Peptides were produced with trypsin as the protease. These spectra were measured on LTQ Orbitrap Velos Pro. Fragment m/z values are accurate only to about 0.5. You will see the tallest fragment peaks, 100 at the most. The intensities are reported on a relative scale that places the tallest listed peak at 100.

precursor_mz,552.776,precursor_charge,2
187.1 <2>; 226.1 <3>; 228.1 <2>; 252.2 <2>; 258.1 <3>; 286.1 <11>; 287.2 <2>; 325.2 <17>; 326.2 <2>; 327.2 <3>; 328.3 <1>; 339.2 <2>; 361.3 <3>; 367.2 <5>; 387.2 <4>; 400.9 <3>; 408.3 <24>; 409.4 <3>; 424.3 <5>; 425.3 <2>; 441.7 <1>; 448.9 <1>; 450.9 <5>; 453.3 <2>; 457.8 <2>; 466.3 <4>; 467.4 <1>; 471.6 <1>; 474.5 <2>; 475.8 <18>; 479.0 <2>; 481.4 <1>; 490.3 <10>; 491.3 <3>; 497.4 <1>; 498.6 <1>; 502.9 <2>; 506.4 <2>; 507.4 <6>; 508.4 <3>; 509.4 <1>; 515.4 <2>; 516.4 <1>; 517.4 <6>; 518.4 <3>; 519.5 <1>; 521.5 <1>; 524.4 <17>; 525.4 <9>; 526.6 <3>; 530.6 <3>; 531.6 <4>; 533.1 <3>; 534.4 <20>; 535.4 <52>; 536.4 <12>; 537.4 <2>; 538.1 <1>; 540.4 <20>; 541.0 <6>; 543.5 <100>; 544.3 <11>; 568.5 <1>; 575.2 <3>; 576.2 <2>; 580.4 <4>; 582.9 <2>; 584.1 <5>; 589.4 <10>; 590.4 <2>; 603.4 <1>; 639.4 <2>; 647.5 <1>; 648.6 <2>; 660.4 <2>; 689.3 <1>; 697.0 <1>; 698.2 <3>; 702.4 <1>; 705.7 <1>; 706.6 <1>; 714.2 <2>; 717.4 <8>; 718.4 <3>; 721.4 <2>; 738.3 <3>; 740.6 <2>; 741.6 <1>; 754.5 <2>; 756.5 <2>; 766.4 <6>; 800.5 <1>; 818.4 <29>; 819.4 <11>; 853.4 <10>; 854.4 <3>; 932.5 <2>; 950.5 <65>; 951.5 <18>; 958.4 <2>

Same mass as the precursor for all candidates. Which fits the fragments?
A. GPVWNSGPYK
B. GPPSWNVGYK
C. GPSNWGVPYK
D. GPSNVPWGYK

Candidate B, GPPSWNVGYK. b and y ions matched in the spectrum: 5 for A, 14 for B, 6 for C and 7 for D.

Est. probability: 99%
Fragment matches:
mz,ion
367.2,y3
466.3,y4
580.4,y5
766.4,y6
853.4,y7
950.5,y8
475.8,y8++
524.4,y9++
339.2,b4
738.3,b7
958.4,b9
507.4,b5-H2O
543.5,precursor-H2O++
467.4,y4 13C
854.4,y7 13C
951.5,y8 13C